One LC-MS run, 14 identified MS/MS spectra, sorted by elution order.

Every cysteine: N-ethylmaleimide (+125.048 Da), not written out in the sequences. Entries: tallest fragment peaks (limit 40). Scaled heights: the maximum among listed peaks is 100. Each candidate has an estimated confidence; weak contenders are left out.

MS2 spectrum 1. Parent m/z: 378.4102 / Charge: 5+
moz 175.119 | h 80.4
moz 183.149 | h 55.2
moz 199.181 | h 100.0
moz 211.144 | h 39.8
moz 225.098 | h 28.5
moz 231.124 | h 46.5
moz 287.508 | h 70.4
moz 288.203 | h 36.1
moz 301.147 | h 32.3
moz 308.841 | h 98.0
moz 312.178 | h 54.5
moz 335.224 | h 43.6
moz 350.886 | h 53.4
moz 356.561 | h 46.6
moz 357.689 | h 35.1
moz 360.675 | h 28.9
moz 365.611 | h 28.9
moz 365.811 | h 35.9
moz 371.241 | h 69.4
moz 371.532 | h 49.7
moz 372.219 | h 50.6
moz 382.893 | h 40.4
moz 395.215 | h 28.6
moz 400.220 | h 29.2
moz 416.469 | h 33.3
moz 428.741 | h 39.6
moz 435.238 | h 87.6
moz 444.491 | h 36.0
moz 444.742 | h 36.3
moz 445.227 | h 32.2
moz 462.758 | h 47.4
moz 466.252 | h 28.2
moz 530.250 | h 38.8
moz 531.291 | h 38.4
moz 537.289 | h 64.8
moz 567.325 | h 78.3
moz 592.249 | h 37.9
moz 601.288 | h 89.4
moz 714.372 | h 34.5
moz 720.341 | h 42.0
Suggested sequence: LIKNDDKHPLIAAM[+15.9949]HR (good, 90%)
Monoisotopic mass: 1887.0149 Da
Annotated peaks:
ion	m/z
a2	199.181
y8+++	308.841
y5	601.288
y1	175.119
y5-CH4SO	537.289
y2	312.178
y8++	462.758
y4	530.250
b9++	531.291
parent-CH4SO^5 iso1	365.811
y6++	357.689
y6	714.372
y5++	301.147
parent-CH4SO^5	365.611
y3-CH4SO	395.215
y4-CH4SO	466.252

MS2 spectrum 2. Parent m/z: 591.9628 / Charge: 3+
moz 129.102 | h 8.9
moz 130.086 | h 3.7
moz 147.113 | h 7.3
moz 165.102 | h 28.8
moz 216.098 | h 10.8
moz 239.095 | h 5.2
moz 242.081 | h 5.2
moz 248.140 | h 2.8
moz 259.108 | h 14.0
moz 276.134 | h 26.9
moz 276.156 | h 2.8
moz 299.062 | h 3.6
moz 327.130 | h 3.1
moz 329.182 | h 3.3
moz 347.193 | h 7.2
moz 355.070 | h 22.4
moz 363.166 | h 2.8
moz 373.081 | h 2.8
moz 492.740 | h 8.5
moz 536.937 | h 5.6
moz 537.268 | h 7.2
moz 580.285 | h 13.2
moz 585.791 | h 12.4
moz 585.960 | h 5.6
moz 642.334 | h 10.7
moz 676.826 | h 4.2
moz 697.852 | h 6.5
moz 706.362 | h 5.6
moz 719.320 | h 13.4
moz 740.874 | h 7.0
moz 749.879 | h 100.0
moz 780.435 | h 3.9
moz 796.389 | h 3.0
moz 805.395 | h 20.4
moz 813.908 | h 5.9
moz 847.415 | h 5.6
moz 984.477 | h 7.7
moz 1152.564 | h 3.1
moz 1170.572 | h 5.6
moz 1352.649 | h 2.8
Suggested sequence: FQSQISVHKGEADAEK (firm, 99%)
Monoisotopic mass: 1772.8693 Da
Annotated peaks:
ion	m/z
b2	276.134
b2-NH3	259.108
y7	719.320
y11++	585.791
int(QS)	216.098
y12++	642.334
y1-H2O	129.102
y9++	492.740
y9	984.477
y1	147.113
y3	347.193
y13-NH3++	697.852
y15++	813.908
y11	1170.572
y8	847.415
parent-H2O+++	585.960
y13++	706.362
y1-NH3	130.086
y3-H2O	329.182
y11-H2O	1152.564
y2	276.156
b3	363.166
a2	248.140

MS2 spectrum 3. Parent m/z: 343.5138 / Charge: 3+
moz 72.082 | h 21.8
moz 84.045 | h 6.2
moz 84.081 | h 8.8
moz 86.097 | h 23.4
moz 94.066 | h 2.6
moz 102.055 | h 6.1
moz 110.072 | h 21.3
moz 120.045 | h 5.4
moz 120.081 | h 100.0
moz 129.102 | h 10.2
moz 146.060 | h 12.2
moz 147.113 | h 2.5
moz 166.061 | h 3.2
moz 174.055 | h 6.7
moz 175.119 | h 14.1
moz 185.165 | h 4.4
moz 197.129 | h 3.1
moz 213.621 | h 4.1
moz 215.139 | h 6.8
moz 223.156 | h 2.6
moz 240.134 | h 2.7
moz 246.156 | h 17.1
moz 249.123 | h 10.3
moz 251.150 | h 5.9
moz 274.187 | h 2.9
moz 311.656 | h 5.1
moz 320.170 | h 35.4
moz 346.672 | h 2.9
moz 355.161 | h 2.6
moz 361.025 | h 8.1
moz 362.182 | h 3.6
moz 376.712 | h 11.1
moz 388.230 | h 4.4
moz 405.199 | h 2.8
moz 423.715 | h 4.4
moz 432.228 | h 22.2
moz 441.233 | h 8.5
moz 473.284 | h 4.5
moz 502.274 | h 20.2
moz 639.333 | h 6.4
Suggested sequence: FELHNNVR (firm, 99%)
Monoisotopic mass: 1027.5199 Da
Annotated peaks:
ion	m/z
F immonium	120.081
y5++	320.170
L/I immonium	86.097
y7-H2O++	432.228
V immonium	72.082
H immonium	110.072
y4	502.274
y1	175.119
y6++	376.712
a2	249.123
y7++	441.233
y5	639.333
E-H2O immonium	84.045
E immonium	102.055
int(LH)	251.150
y5-NH3++	311.656
y3	388.230
y2	274.187
int(LH-CO)	223.156

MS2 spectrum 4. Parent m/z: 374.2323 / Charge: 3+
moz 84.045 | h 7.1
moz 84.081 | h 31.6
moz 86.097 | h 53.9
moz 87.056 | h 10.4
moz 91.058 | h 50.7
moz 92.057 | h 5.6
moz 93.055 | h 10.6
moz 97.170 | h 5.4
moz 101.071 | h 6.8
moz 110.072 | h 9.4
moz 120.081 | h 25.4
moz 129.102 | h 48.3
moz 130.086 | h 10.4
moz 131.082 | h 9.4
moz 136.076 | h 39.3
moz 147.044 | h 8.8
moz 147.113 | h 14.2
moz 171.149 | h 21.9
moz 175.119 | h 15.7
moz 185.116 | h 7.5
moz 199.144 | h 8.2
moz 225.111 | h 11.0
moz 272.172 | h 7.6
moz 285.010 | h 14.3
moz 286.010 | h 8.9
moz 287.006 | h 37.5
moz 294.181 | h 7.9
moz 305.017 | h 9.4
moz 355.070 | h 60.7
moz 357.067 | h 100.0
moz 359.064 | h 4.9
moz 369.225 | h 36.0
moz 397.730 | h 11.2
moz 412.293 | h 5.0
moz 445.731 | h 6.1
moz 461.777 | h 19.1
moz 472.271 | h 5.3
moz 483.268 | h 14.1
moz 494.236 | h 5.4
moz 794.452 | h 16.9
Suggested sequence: VVKPTLNPPR (firm, 99%)
Monoisotopic mass: 1119.6764 Da
Annotated peaks:
ion	m/z
L/I immonium	86.097
y3	369.225
K-NH3 immonium	84.081
a2	171.149
y8++	461.777
y7	794.452
y1	175.119
y4	483.268
y7++	397.730
N immonium	87.056
b2	199.144
y2	272.172
y3++	185.116

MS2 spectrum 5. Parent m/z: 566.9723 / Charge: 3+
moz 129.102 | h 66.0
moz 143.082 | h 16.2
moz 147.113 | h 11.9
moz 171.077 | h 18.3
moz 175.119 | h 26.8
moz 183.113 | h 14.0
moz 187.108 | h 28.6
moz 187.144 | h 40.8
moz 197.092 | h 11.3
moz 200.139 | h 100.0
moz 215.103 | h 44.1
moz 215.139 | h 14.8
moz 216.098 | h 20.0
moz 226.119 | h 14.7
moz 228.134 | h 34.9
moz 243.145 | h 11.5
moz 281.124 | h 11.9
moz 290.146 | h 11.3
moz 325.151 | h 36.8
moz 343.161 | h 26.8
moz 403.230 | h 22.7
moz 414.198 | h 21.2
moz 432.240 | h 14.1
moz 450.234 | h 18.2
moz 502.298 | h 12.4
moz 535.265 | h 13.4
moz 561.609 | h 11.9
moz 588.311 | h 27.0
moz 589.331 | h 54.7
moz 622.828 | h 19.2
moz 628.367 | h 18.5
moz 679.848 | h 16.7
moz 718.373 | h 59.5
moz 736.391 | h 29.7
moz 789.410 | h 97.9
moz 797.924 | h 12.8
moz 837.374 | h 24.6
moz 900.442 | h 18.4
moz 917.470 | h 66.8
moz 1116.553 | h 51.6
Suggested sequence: NIINKPTVNEDTNVK (good, 90%)
Monoisotopic mass: 1697.8948 Da
Annotated peaks:
ion	m/z
a2	200.139
y1-H2O	129.102
y10	1116.553
int(VNE-H2O)	325.151
b2	228.134
y13++	736.391
int(VNE)	343.161
y11++	622.828
y8-H2O	900.442
y12++	679.848
y1	147.113

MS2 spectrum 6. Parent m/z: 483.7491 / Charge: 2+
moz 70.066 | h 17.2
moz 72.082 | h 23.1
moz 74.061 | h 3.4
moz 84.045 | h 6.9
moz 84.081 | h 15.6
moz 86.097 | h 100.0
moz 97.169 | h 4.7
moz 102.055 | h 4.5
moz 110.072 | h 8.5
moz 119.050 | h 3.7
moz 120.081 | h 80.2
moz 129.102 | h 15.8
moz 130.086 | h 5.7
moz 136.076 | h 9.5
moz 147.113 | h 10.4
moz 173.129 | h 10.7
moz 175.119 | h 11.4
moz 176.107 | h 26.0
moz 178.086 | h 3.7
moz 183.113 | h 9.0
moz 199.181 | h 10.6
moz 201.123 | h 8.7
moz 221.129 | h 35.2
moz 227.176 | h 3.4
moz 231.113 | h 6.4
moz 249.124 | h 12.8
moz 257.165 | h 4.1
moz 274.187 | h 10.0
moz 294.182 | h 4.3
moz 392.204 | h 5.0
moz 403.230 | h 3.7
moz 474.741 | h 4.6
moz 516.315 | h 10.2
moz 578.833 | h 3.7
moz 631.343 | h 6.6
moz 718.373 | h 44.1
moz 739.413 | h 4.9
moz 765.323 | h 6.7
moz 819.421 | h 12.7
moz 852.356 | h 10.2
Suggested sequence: FTSDLEVR (firm, 99%)
Monoisotopic mass: 965.4818 Da
Annotated peaks:
ion	m/z
L/I immonium	86.097
F immonium	120.081
y6	718.373
a2	221.129
V immonium	72.082
b2	249.124
y7	819.421
y1	175.119
y4	516.315
y2	274.187
E-H2O immonium	84.045
y5	631.343
b2-H2O	231.113
parent-H2O++	474.741
E immonium	102.055
y3	403.230
T immonium	74.061

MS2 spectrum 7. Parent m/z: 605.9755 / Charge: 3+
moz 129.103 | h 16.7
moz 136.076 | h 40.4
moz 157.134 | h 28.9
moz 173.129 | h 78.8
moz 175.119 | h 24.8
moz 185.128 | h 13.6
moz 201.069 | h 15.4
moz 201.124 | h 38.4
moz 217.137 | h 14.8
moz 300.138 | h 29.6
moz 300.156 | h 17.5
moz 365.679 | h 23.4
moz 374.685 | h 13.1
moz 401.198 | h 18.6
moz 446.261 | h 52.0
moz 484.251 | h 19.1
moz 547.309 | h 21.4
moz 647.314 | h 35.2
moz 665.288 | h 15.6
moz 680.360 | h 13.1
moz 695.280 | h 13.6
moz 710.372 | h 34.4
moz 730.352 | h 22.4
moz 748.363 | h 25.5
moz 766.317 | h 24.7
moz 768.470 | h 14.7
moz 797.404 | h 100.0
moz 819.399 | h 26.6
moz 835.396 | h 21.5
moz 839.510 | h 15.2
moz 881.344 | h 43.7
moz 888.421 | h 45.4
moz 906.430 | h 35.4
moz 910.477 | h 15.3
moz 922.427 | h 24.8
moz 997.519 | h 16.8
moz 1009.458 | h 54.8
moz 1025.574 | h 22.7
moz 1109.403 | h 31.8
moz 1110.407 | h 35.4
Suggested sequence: RTPEYTASLSYTPTTK (firm, 99%)
Monoisotopic mass: 1814.9050 Da
Annotated peaks:
ion	m/z
y7	797.404
int(SL-CO)	173.129
y4	446.261
b8-H2O	888.421
Y immonium	136.076
int(SL)	201.124
b8	906.430
b5	647.314
y6	710.372
b7	819.399
b6	748.363
b6-H2O++	365.679
b6-H2O	730.352
y5	547.309
b4	484.251
b7-H2O++	401.198
int(TPT)	300.156
y9	997.519
y1-H2O	129.103
b6++	374.685
Likely co-fragmented peptide: VCDACYER, charge 2, m/z 604.74; its peaks: y1 175.119, y4 695.280, y5 766.317, y6 881.344, y7 1109.403

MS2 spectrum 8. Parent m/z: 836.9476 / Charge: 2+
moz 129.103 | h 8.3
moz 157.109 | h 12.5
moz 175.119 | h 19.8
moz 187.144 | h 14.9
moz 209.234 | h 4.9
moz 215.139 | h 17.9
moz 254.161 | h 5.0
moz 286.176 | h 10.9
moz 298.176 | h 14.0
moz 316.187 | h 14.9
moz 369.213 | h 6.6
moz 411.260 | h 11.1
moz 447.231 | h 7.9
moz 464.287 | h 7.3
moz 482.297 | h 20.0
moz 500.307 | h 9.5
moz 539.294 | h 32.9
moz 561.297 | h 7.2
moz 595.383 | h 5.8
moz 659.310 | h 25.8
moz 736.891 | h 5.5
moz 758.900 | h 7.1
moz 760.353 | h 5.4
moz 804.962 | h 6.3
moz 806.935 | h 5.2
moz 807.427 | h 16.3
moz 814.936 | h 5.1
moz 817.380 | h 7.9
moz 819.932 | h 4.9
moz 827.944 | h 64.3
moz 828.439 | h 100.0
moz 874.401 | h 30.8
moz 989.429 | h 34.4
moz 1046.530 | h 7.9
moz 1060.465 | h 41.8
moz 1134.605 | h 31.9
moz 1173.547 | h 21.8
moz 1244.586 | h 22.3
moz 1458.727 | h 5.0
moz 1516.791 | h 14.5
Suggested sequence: RPAVDLAFHNLTYR (good, 90%)
Monoisotopic mass: 1671.8845 Da
Annotated peaks:
ion	m/z
parent-NH3++	828.439
parent-H2O++	827.944
b5	539.294
y9	1134.605
y1	175.119
y13	1516.791
y1-H2O	157.109
b10++	561.297
y13++	758.900
b2	254.161
Likely co-fragmented peptide: TITIALADGGTPDNTGR, charge 2, m/z 836.93; its peaks: b2 215.139, b3 316.187, y4 447.231, b5 500.307, y6 659.310, y8 817.380, y9 874.401, y10 989.429, y11 1060.465, y12 1173.547, y13 1244.586, y15 1458.727

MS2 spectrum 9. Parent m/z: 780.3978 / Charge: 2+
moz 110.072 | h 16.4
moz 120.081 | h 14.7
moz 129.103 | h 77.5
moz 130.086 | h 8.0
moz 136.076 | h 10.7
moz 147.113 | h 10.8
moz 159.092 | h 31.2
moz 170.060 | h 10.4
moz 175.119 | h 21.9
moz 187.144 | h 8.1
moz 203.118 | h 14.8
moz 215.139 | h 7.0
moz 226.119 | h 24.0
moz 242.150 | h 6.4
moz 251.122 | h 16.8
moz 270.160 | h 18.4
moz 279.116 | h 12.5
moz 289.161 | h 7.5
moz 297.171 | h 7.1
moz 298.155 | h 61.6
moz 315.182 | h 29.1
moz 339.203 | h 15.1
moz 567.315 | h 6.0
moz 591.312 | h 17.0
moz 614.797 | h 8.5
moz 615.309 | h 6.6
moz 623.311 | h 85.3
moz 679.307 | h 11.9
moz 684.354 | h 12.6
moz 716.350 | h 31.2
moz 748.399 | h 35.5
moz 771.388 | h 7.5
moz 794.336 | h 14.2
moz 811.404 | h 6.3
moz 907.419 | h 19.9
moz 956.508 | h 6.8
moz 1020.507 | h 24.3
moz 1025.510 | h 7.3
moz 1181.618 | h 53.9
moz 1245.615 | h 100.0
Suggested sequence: KWPQLIDEM[+15.9949]VER (firm, 99%)
Monoisotopic mass: 1558.7814 Da
Annotated peaks:
ion	m/z
y10	1245.615
y10++	623.311
b2-NH3	298.155
y10-CH4SO	1181.618
parent-CH4SO++	748.399
W immonium	159.092
y11++	716.350
b2	315.182
y8	1020.507
int(PQ)	226.119
y1	175.119
y7	907.419
y10-CH4SO++	591.312
int(PQL)	339.203
y6	794.336
y11-CH4SO++	684.354
y5	679.307
y10-NH3++	614.797
parent-H2O++	771.388
b2-H2O	297.171
y8-CH4SO	956.508
y5-CH4SO	615.309
int(QL)	242.150
int(PQLID)	567.315

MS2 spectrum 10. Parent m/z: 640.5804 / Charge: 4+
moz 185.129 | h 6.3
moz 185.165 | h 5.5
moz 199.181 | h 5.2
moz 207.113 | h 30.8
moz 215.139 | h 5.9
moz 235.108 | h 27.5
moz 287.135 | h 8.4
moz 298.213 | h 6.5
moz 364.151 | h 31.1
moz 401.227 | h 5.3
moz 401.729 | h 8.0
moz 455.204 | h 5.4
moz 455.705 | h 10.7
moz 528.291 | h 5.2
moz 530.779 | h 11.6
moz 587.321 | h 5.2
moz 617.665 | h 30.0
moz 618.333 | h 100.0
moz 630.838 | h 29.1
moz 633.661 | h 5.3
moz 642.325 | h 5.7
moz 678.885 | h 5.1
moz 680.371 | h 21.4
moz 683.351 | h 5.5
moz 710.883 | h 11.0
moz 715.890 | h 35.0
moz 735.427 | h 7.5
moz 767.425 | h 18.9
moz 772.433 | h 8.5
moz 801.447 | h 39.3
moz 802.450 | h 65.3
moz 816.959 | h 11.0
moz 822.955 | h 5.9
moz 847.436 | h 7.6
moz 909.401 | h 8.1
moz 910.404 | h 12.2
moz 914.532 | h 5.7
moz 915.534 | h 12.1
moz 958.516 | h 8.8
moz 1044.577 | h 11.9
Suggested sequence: GTENIEPSSTLAVSLGSVDDKQRR (good, 90%)
Monoisotopic mass: 2558.2936 Da
Annotated peaks:
ion	m/z
y13++	715.890
y11++	630.838
y12++	680.371
y9++	530.779
y18++	958.516
y14++	772.433
y15++	822.955
y10++	587.321

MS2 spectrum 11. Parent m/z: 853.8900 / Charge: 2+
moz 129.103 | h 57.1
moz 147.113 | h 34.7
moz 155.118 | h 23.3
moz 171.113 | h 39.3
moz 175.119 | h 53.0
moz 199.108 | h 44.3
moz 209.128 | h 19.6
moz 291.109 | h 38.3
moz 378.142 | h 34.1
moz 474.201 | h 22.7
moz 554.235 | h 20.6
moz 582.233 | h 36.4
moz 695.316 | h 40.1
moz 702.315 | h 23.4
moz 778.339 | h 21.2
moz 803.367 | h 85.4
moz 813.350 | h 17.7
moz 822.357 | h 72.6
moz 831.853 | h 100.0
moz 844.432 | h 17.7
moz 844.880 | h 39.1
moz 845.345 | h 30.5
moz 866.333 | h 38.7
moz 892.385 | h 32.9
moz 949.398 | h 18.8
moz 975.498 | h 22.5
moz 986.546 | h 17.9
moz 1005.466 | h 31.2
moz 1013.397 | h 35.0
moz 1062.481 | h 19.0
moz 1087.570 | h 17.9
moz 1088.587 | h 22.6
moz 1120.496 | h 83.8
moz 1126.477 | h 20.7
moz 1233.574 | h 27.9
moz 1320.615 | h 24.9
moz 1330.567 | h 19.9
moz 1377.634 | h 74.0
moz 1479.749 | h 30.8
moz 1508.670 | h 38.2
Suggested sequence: TPMGSIDLNSCTSQK (firm, 99%)
Monoisotopic mass: 1705.7651 Da
Annotated peaks:
ion	m/z
y14++	803.367
y9	1120.496
y12	1377.634
y1-H2O	129.103
b2	199.108
a2	171.113
parent-H2O++	844.880
y13	1508.670
y1	147.113
y7	892.385
y8	1005.466
y10	1233.574
y11	1320.615
b7	702.315
b5	474.201
y6	778.339

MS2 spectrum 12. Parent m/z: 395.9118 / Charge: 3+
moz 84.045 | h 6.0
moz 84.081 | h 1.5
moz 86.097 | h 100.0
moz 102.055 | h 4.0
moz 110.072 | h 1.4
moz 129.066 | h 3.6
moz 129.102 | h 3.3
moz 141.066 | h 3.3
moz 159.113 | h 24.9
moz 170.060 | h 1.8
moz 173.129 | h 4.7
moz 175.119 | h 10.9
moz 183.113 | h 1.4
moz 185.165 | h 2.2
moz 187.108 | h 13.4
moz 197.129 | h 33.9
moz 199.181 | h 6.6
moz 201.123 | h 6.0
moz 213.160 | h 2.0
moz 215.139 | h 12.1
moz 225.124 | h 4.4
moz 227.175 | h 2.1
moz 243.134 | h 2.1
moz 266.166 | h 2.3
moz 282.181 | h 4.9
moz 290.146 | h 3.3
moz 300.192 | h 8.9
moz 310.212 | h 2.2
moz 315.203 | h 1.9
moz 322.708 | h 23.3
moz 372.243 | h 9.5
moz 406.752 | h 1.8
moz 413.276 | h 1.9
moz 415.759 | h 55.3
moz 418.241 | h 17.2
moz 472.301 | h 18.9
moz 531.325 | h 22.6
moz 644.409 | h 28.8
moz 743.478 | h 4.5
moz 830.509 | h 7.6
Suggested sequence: ELISVLIKDR (firm, 99%)
Monoisotopic mass: 1184.7129 Da
Annotated peaks:
ion	m/z
L/I immonium	86.097
y7++	415.759
y5	644.409
int(SV-CO)	159.113
y5++	322.708
y4	531.325
y8++	472.301
y3	418.241
int(SV)	187.108
a2	215.139
y1	175.119
y6++	372.243
int(ISV)	300.192
y7	830.509
int(LI-CO)	199.181
int(IS)	201.123
E-H2O immonium	84.045
int(ISV-H2O)	282.181
int(IS-CO)	173.129
y6	743.478
b2-H2O	225.124
a1	102.055
y2	290.146
y4++	266.166
int(VL-CO)	185.165
int(LI)	227.175
b2	243.134
int(VL)	213.160
int(LISV)	413.276
y8+++	315.203
y7-H2O++	406.752
K-NH3 immonium	84.081
int(IS-H2O)	183.113

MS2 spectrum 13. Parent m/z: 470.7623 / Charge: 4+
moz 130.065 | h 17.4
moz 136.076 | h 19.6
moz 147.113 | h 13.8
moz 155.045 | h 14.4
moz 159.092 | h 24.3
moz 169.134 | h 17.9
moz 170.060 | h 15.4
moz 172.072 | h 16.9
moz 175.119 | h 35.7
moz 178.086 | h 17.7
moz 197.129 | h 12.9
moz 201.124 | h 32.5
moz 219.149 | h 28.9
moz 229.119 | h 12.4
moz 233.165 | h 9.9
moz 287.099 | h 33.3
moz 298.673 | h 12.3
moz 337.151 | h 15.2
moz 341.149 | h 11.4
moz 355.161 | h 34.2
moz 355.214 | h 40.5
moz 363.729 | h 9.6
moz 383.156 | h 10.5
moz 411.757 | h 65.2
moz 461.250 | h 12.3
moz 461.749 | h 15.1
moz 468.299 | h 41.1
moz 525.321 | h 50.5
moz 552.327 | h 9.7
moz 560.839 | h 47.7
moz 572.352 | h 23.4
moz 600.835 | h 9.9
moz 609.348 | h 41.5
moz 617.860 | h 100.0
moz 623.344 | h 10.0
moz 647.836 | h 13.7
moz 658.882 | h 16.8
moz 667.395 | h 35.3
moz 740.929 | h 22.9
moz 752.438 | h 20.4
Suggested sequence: GNDLFVNANLLIAHGRR (firm, 99%)
Monoisotopic mass: 1879.0177 Da
Annotated peaks:
ion	m/z
y11++	617.860
y7++	411.757
y9++	525.321
y10++	560.839
y11-NH3++	609.348
y8++	468.299
y6++	355.214
y1	175.119
y12++	667.395
b3	287.099
int(DL-CO)	201.124
y13++	740.929
b2	172.072
y12-NH3++	658.882
b2-NH3	155.045
int(DL)	229.119
y5++	298.673
b4-NH3	383.156
y10-NH3++	552.327

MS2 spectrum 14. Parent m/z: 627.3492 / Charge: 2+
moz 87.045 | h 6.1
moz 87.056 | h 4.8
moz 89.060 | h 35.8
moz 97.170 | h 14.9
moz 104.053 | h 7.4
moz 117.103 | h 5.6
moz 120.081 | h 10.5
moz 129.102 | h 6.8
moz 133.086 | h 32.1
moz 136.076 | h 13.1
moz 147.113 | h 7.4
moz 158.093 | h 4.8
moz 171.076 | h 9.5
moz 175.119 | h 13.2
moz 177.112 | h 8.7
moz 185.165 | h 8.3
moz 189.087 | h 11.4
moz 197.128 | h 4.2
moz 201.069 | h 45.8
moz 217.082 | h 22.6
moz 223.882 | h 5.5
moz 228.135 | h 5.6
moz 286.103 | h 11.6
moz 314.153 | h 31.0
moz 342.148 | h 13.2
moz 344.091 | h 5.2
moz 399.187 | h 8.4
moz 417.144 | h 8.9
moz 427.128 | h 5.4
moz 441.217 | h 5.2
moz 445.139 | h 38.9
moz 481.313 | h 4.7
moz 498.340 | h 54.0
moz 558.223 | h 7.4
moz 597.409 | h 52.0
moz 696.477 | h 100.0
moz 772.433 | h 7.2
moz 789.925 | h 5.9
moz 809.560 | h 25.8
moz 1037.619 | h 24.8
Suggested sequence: TDCIVVPLLR (firm, 99%)
Monoisotopic mass: 1252.6849 Da
Annotated peaks:
ion	m/z
y6	696.477
y4	498.340
y5	597.409
b3	445.139
int(CI-CO)	314.153
y7	809.560
y8	1037.619
b2	217.082
y1	175.119
int(CI)	342.148
a2	189.087
a3	417.144
b4	558.223
b3-H2O	427.128
int(DC)	344.091
int(CIV)	441.217
y1-NH3	158.093
y4-NH3	481.313
int(VP)	197.128

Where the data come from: The material is from Drosophila melanogaster. Recorded for this sample: strain: S2R+; material: cells; genotype: control knockdown (lacZ dsRNA). Proteolysis: trypsin. The instrument was Q Exactive Plus, and the fragmentation method was HCD.